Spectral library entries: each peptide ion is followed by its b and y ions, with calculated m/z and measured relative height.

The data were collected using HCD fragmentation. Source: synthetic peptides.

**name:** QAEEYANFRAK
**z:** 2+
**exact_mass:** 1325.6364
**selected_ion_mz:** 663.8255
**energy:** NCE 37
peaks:
706.399 <100> <y6>
869.463 <99> <y7>
635.362 <59> <y5>
1127.548 <59> <y9>
998.505 <58> <y8>
521.319 <25> <y4>
200.103 <21> <b2>
147.113 <20> <y1>
1198.585 <18> <y10>
329.146 <14> <b3>
590.773 <14> <b10 2+>
218.150 <12> <y2>
374.251 <9> <y3>
435.235 <5> <y7 2+>
555.254 <5> <b9 2+>
458.188 <4> <b4>
END

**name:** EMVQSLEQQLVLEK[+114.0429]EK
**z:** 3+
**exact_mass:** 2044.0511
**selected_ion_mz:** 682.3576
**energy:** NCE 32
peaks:
760.420 <100> <y5>
859.488 <88> <y6>
647.336 <50> <y4>
972.572 <44> <y7>
518.293 <34> <y3>
261.090 <30> <b2>
1100.631 <15> <y8>
147.113 <14> <y1>
817.376 <10> <b7>
1073.493 <8> <b9>
575.249 <7> <b5>
688.333 <7> <b6>
276.155 <6> <y2>
360.159 <6> <b3>
843.457 <6> <y13 2+>
1228.690 <6> <y9>
380.714 <5> <y5 2+>
488.217 <5> <b4>
END

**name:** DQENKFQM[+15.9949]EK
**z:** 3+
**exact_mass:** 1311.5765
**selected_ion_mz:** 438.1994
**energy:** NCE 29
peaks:
698.318 <100> <y5>
470.731 <88> <y7 2+>
244.093 <71> <b2>
551.249 <62> <y4>
423.191 <61> <y3>
535.253 <57> <y8 2+>
413.710 <53> <y6 2+>
147.113 <40> <y1>
826.413 <21> <y6>
276.155 <13> <y2>
349.663 <13> <y5 2+>
276.128 <5> <y4 2+>
445.704 <4> <b7 2+>
599.282 <4> <y9 2+>
373.135 <3> <b3>
END

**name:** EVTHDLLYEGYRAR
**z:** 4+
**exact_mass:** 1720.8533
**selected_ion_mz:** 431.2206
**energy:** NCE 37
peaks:
457.728 <100> <y7 2+>
311.675 <47> <y5 2+>
376.196 <35> <y6 2+>
514.270 <25> <y8 2+>
628.325 <19> <y10 2+>
175.119 <18> <y1>
570.812 <14> <y9 2+>
246.156 <11> <y2>
464.905 <8> <y11 3+>
622.342 <6> <y5>
229.118 <5> <b2>
751.385 <4> <y6>
467.225 <3> <b4>
914.448 <3> <y7>
283.164 <2> <y4 2+>
348.172 <2> <b6 2+>
582.252 <2> <b5>
747.378 <1> <y12 2+>
END

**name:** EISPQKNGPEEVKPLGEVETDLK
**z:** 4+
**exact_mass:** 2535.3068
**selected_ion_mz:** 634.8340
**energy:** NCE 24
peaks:
765.401 <100> <y21 3+>
736.390 <83> <y20 3+>
260.197 <18> <y2>
243.134 <17> <b2>
561.633 <14> <y15 3+>
605.314 <14> <y5>
759.713 <13> <b21 3+>
704.383 <11> <y6>
728.898 <9> <y13 2+>
661.353 <8> <y18 3+>
793.420 <8> <y14 2+>
1100.583 <8> <y10>
664.377 <7> <y12 2+>
841.946 <7> <y15 2+>
330.166 <6> <b3>
476.271 <6> <y4>
550.795 <6> <y10 2+>
580.640 <5> <y16 3+>
704.039 <5> <y19 3+>
147.113 <3> <y1>
352.695 <3> <y6 2+>
614.843 <3> <y11 2+>
870.457 <3> <y16 2+>
797.415 <2> <b7>
890.447 <2> <y8>
927.478 <2> <y17 2+>
991.526 <2> <y18 2+>
618.655 <1> <y17 3+>
833.425 <1> <y7>
916.973 <1> <b17 2+>
END